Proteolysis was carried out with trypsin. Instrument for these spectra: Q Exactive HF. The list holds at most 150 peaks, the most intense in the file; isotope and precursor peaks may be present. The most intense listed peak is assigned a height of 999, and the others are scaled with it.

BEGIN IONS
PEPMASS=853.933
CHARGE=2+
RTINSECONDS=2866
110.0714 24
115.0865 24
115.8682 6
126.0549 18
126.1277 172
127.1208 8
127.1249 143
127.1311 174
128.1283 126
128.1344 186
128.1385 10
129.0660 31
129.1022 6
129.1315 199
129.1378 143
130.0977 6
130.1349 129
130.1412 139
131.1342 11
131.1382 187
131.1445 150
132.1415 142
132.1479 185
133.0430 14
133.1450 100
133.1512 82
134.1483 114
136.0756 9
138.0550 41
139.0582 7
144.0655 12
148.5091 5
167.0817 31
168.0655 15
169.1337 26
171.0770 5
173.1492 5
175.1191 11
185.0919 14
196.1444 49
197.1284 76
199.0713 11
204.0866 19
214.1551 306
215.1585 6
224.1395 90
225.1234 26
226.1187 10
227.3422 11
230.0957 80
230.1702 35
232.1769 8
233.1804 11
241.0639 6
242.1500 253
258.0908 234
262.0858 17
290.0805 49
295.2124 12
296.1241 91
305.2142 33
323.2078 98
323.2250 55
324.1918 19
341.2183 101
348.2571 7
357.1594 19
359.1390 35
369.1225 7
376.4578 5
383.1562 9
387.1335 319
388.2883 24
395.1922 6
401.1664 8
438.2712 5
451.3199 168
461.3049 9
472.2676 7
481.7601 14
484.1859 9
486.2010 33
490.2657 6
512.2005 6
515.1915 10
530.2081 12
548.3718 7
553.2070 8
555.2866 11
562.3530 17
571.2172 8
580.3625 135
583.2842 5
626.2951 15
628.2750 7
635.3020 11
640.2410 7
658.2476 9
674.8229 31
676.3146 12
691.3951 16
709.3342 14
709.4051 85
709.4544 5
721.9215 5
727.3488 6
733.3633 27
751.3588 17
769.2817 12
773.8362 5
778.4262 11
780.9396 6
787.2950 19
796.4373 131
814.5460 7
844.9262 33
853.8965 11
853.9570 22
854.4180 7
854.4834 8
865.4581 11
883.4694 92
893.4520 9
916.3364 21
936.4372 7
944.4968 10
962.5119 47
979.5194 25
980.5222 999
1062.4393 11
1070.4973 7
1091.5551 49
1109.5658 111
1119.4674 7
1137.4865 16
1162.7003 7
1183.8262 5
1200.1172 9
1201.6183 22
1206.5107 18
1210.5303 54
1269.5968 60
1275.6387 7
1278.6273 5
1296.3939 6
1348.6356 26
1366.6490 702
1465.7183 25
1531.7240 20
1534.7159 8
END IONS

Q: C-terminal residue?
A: Lysine, i.e. K.

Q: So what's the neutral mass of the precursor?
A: Result 1705.851 Da; calc: (m/z − 1.00728) × 2.

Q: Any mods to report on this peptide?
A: Yes, this peptide carries carbamidomethylation on C5 and a TMTpro tag on K12.

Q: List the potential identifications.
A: {"QIVPC(+57.02)EPSSEEK(+304.21)": "99%"}

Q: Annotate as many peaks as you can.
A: reporter = 126.1277, reporter = 127.1208, reporter = 127.1249, reporter = 127.1311, reporter = 128.1283, reporter = 128.1344, reporter = 128.1385, reporter = 129.1315, reporter = 129.1378, reporter = 130.1349, reporter = 130.1412, reporter = 131.1342, reporter = 131.1382, reporter = 131.1445, reporter = 132.1415, reporter = 132.1479, imm(C(cam)) = 133.0430, reporter = 133.1450, reporter = 133.1512, reporter = 134.1483, int. PS-H2O = 167.0817, int. VP-CO = 169.1337, int. PS = 185.0919, int. VP = 197.1284, a2 = 214.1551, a2+i = 215.1585, b2-H2O = 224.1395, b2-NH3 = 225.1234, int. PC(+57.02)-CO = 230.0957, b2 = 242.1500, int. PC(+57.02) = 258.0908, int. C(+57.02)E-CO = 262.0858, int. C(+57.02)E = 290.0805, whole tag = 305.2142, b3-H2O = 323.2078, b3-NH3 = 324.1918, b3 = 341.2183, int. VPC(+57.02) = 357.1594, int. PC(+57.02)E-H2O = 369.1225, int. PC(+57.02)E = 387.1335, int. EPSS = 401.1664, b4 = 438.2712, y1 = 451.3199, y6-H2O^2 = 481.7601, int. PC(+57.02)EP = 484.1859, int. VPC(+57.02)E = 486.2010, int. PSSEE = 530.2081, y7^2 = 555.2866, y2-H2O = 562.3530, int. PC(+57.02)EPS = 571.2172, y2 = 580.3625, y8-H2O^2 = 626.2951, y8^2 = 635.3020, int. PC(+57.02)EPSS = 658.2476, y9-H2O^2 = 674.8229, y3-H2O = 691.3951, b6-H2O = 709.3342, y3 = 709.4051, b6 = 727.3488, y10^2 = 733.3633, y4-H2O = 778.4262, y4 = 796.4373, p-H2O^2 = 844.9262, y5-H2O = 865.4581, y5 = 883.4694, y6-H2O = 962.5119, y6 = 980.5222, y7-H2O = 1091.5551, y7 = 1109.5658, y8 = 1269.5968, y9-H2O = 1348.6356, y9 = 1366.6490, y10 = 1465.7183

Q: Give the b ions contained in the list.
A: b2, b3, b4 and b6.

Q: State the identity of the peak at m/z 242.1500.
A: It is b2 at m/z 242.1500: the first 2 residues (QI), charge 1+.